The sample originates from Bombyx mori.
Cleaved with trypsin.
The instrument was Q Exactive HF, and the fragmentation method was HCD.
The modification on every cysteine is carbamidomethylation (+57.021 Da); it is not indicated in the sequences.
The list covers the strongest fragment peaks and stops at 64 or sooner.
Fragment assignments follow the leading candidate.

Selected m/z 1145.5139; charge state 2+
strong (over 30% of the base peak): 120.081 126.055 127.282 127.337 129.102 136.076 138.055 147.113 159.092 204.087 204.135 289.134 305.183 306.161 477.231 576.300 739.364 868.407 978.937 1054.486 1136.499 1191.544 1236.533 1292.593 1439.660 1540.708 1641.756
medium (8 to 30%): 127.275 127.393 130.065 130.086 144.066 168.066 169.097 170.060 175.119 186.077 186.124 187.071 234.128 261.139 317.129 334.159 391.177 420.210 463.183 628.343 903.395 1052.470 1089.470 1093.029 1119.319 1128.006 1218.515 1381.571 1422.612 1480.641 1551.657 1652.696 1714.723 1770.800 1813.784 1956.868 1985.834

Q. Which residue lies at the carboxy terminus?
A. Lysine, written K.

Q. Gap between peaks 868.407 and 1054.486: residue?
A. The residue matching the gap of 186.079 is tryptophan (W), residue mass 186.079.

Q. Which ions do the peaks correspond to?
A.
147.11: y(1)
204.14: y(2)
305.18: y(3)
420.21: y(4)
477.23: y(5)
576.30: y(6)
739.36: y(7)
868.41: y(8)
1054.49: y(9)
1191.54: y(10)
1292.59: y(11)
1439.66: y(12)
1540.71: y(13)
1641.76: y(14)
1770.80: y(15)
1956.87: y(17)
978.94: y(17)^2+
1052.47: y(18)^2+
334.16: b(2)
391.18: b(3)
1236.53: b(10)
1422.61: b(11)
1551.66: b(12)
1714.72: b(13)
1813.78: b(14)
1985.83: b(16)
129.10: y(1)-18
130.09: y(1)-17
186.12: y(2)-18
1218.52: b(10)-18
306.16: a(2)
1136.50: precursor-18^2+
187.07: int GE
463.18: int FGEE
120.08: imm(F)
136.08: imm(Y)
159.09: imm(W)

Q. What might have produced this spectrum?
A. WFGEETTFTHWEYVGDTGK
P(correct): 99%

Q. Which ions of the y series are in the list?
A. y1, y2, y3, y4, y5, y6, y7, y8, y9, y10, y11, y12, y13, y14, y15, y17 and y18.

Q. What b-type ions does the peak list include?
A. b2, b3, b10, b11, b12, b13, b14 and b16.

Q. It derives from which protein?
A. CHK kinase-like domain-containing protein (101744771, A0A8R2DNN7), residues 36 to 54.